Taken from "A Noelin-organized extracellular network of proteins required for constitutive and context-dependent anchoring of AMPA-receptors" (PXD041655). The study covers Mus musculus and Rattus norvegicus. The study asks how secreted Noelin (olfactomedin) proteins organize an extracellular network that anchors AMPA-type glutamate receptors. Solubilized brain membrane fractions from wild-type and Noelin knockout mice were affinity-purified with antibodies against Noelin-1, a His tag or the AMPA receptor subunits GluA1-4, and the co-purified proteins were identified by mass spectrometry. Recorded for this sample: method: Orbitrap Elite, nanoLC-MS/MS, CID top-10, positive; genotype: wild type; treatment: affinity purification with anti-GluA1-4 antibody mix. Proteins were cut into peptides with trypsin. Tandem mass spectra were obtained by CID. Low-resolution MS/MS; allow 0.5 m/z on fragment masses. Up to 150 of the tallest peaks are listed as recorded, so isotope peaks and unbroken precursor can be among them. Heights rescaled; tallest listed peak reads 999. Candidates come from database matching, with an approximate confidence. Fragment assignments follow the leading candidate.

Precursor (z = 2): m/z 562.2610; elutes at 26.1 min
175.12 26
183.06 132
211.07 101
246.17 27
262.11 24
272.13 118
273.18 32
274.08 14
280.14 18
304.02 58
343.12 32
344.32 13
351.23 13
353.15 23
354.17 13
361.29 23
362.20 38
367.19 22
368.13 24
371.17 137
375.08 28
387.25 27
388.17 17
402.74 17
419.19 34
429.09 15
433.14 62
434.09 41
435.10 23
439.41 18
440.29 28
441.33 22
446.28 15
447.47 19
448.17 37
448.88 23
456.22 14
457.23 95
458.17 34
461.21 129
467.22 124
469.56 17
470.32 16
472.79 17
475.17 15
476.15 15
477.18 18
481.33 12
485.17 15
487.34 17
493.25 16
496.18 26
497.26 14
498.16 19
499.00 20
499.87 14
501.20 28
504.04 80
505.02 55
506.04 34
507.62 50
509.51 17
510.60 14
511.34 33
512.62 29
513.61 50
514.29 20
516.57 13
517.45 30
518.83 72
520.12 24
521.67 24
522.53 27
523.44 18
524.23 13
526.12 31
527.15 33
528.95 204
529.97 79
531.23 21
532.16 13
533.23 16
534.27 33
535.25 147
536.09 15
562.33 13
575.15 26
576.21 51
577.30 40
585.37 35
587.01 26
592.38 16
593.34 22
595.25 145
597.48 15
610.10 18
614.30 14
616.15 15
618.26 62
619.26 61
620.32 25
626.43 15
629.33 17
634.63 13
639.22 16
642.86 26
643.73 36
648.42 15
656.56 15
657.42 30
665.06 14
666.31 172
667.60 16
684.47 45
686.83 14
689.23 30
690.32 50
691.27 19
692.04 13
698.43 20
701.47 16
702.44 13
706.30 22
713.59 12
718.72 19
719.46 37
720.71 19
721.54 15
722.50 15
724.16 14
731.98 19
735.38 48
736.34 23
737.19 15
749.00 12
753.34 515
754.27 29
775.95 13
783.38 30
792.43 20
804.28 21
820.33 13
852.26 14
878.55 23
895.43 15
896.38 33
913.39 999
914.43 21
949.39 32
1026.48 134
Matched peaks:
  175.12 y1
  183.06 a2
  211.07 b2
  343.12 a3
  353.15 b3-H2O
  371.17 b3
  457.23 y7²⁺
  467.22 y3
  595.25 y4
  657.42 b6
  666.31 y5
  735.38 y6-H2O
  753.34 y6
  754.27 y6 iso1
  896.38 y7-NH3
  913.39 y7
  914.43 y7 iso1
  949.39 b8
  1026.48 y8
Potential peptides:
- PLC[Carbamidomethyl]SAQYER [very strong, 99%]
PTMs: carbamidomethylation on C3
Chemical formula: C47H74N14O16S
Error: -4.8 ppm
Intensity explained: 43%
Neutral mass: 1122.507 Da